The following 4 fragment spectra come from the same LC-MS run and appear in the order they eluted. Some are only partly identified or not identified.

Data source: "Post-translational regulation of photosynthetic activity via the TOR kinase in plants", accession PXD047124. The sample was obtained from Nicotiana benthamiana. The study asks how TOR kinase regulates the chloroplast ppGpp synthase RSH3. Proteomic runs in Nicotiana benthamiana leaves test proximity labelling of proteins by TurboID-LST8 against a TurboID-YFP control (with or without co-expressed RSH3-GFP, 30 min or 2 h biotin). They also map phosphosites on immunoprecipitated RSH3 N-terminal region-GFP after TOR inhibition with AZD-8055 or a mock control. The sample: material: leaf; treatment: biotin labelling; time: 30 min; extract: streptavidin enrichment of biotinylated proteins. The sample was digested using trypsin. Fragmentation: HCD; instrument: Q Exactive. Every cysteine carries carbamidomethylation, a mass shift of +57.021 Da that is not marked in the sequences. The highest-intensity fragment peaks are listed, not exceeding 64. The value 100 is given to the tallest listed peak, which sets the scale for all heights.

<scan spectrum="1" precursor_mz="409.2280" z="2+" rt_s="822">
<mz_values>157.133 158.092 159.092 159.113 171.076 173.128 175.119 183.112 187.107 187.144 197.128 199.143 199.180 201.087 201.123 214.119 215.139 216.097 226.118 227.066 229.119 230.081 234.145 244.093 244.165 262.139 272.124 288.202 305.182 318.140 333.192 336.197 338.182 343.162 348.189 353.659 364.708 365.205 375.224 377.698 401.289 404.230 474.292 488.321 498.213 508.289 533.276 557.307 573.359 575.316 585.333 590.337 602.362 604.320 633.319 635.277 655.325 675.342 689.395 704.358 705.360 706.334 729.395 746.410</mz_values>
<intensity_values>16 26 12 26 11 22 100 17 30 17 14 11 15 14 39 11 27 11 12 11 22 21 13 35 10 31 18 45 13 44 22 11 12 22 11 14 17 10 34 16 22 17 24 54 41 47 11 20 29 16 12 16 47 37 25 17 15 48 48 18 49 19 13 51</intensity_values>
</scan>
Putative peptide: AGSNSILR
Probability: 98%
Share of listed intensity explained: 29%
Order not shown by the fragments: none
Ions assigned:
175.119  y(1)
288.202  y(2)
401.289  y(3)
488.321  y(4)
602.362  y(5)
689.395  y(6)
746.410  y(7)
216.097  b(3)
158.092  y(1)-NH3
585.333  y(5)-NH3
336.197  y(6)-H2O(2+)
729.395  y(7)-NH3
364.708  y(7)-H2O(2+)

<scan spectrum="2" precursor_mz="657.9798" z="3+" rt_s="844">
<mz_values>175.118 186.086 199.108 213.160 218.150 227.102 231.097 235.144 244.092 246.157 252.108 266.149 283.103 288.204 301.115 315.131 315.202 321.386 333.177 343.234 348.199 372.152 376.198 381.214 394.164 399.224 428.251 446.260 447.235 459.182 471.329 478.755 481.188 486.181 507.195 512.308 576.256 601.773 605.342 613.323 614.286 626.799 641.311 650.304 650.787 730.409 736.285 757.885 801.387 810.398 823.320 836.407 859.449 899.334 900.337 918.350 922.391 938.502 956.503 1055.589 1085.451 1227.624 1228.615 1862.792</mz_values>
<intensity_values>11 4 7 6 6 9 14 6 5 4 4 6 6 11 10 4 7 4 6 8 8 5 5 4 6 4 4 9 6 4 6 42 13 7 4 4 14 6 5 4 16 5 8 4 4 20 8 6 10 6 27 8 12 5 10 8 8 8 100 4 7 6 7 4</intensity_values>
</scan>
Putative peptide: not identified

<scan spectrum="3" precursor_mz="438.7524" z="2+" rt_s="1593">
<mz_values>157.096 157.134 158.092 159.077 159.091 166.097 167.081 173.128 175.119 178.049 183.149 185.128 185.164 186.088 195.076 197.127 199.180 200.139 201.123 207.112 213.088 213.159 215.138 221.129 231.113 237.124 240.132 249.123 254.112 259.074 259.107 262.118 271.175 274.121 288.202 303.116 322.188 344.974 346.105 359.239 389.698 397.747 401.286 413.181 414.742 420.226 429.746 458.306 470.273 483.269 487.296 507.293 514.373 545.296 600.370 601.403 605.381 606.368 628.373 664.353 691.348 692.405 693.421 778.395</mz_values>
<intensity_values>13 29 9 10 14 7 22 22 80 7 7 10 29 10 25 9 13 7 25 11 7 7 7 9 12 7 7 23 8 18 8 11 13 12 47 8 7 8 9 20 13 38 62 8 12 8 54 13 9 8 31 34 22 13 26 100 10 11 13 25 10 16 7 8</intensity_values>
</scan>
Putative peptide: QM(+15.99)SLLLR
Probability: 90%
Share of listed intensity explained: 36%
Order not shown by the fragments: Q1-M2
Ions assigned:
175.119  y(1)
288.202  y(2)
401.286  y(3)
514.373  y(4)
601.403  y(5)
158.092  y(1)-NH3
271.175  y(2)-NH3
259.074  b(2)-NH3
346.105  b(3)-NH3
429.746  precursor-H2O(2+)

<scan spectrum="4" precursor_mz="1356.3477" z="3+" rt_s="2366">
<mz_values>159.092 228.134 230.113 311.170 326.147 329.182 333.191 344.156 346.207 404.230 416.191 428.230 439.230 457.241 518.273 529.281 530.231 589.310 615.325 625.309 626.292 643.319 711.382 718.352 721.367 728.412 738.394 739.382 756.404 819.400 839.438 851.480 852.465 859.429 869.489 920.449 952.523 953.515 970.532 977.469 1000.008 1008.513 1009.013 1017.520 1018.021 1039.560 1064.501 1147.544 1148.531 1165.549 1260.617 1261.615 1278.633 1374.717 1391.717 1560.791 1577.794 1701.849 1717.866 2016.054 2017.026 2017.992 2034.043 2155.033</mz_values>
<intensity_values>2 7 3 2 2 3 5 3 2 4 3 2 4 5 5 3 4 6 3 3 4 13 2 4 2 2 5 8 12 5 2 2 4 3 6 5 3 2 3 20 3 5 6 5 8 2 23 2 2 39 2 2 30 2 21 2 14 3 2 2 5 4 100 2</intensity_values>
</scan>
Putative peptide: no confident match